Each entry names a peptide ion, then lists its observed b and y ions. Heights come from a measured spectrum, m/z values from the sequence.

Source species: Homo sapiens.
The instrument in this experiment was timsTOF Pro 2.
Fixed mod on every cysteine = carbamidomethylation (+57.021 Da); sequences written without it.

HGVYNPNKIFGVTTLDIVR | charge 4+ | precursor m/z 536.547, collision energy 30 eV
294.156 (int. 934) [b3]
502.298 (int. 9999) [y4]
512.272 (int. 934) [b9^2]
571.262 (int. 2617) [b5]
615.382 (int. 2055) [y5]
782.358 (int. 934) [b7]
817.478 (int. 2898) [y7]

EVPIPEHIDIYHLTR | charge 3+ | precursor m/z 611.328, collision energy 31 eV
276.167 (int. 4919) [y2]
389.251 (int. 1745) [y3]
515.788 (int. 9047) [y8^2]
526.310 (int. 3491) [y4]
584.317 (int. 9364) [y9^2]
648.838 (int. 6347) [y10^2]
689.373 (int. 7934) [y5]
697.365 (int. 3967) [y11^2]
753.907 (int. 9203) [y12^2]
802.433 (int. 9999) [y13^2]
802.457 (int. 5556) [y6]
917.484 (int. 5239) [y7]
1030.520 (int. 8568) [b9]
1030.568 (int. 4284) [y8]
1167.627 (int. 1904) [y9]
1393.722 (int. 1904) [y11]

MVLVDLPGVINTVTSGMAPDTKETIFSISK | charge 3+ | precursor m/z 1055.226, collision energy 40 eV
344.200 (int. 4099) [b3]
443.269 (int. 1639) [b4]
558.296 (int. 3935) [b5]
671.380 (int. 6723) [b6]
768.432 (int. 1803) [b7]
956.490 (int. 4262) [y18^2]
1007.014 (int. 6884) [y19^2]
1064.036 (int. 1968) [y20^2]
1153.646 (int. 4099) [y10]
1247.149 (int. 9999) [y24^2]
1303.691 (int. 1639) [y25^2]
1361.204 (int. 1803) [y26^2]
1365.708 (int. 4099) [b26^2]
1365.726 (int. 4262) [y12]
1410.739 (int. 8852) [y27^2]
1436.763 (int. 1639) [y13]
1467.281 (int. 9345) [y28^2]

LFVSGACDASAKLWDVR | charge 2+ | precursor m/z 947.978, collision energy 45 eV
261.160 (int. 8500) [b2]
274.187 (int. 3501) [y2]
389.214 (int. 2167) [y3]
504.282 (int. 1833) [b5]
575.294 (int. 4499) [y4]
575.319 (int. 1666) [b6]
735.349 (int. 4834) [b7]
850.376 (int. 3501) [b8]
887.510 (int. 1666) [y7]
921.413 (int. 8500) [b9]
1045.579 (int. 4665) [y9]
1160.606 (int. 3501) [y10]
1320.636 (int. 9999) [y11]
1320.662 (int. 1833) [b13]
1448.695 (int. 3332) [y13]
1535.727 (int. 1666) [y14]
1621.768 (int. 4665) [b15]
1634.796 (int. 3833) [y15]

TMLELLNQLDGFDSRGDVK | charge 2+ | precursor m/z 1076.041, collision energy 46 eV
246.181 (int. 4880) [y2]
418.230 (int. 7978) [y4]
475.222 (int. 1310) [b4]
588.306 (int. 4643) [b5]
661.363 (int. 5952) [y6]
701.390 (int. 1190) [b6]
943.492 (int. 2739) [b8]
980.480 (int. 1310) [y9]
1056.576 (int. 1190) [b9]
1095.506 (int. 1190) [y10]
1171.603 (int. 9999) [b10]
1336.649 (int. 2500) [y12]
1375.693 (int. 1310) [b12]
1563.776 (int. 1786) [y14]

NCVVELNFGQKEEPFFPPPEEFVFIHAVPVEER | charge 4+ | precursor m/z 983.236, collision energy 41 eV
275.081 (int. 3718) [b2]
315.166 (int. 826) [y5^2]
374.149 (int. 5952) [b3]
400.219 (int. 2148) [y7^2]
473.218 (int. 826) [b4]
598.825 (int. 4711) [y10^2]
629.325 (int. 5039) [y5]
648.359 (int. 7353) [y11^2]
709.840 (int. 2231) [b12^2]
715.344 (int. 826) [b6]
728.394 (int. 4792) [y6]
774.362 (int. 4133) [b13^2]
786.414 (int. 3801) [y13^2]
799.431 (int. 826) [y7]
899.462 (int. 1817) [y15^2]
936.490 (int. 1074) [y8]
947.989 (int. 9999) [y16^2]
969.956 (int. 6279) [b16^2]
976.456 (int. 1983) [b8]
996.515 (int. 7192) [y17^2]
1049.574 (int. 4133) [y9]
1070.049 (int. 6694) [y18^2]
1143.583 (int. 3718) [y19^2]
1192.110 (int. 1074) [y20^2]
1196.642 (int. 1736) [y10]
1318.112 (int. 2314) [b22^2]
1442.779 (int. 1983) [y12]
1547.716 (int. 4296) [b13]
1571.822 (int. 2148) [y13]

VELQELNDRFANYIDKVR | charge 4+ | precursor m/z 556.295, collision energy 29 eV
402.282 (int. 1389) [y3]
517.309 (int. 3750) [y4]
630.393 (int. 6528) [y5]
641.357 (int. 6113) [y10^2]
755.892 (int. 9999) [y12^2]
793.457 (int. 1389) [y6]
812.434 (int. 1944) [y13^2]
876.955 (int. 3332) [y14^2]
940.984 (int. 3056) [y15^2]

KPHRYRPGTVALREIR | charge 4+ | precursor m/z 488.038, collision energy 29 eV
288.203 (int. 9999) [y2]
341.693 (int. 8212) [b5^2]
343.719 (int. 5952) [y5^2]
363.214 (int. 2619) [b3]
417.246 (int. 5834) [y3]
479.296 (int. 9403) [y8^2]
496.780 (int. 1428) [b8^2]
507.806 (int. 5478) [y9^2]
519.315 (int. 1190) [b4]
547.304 (int. 3691) [b9^2]
556.333 (int. 9403) [y10^2]
573.347 (int. 3215) [y4]
596.839 (int. 8334) [b10^2]
632.357 (int. 5478) [b11^2]
688.899 (int. 3691) [b12^2]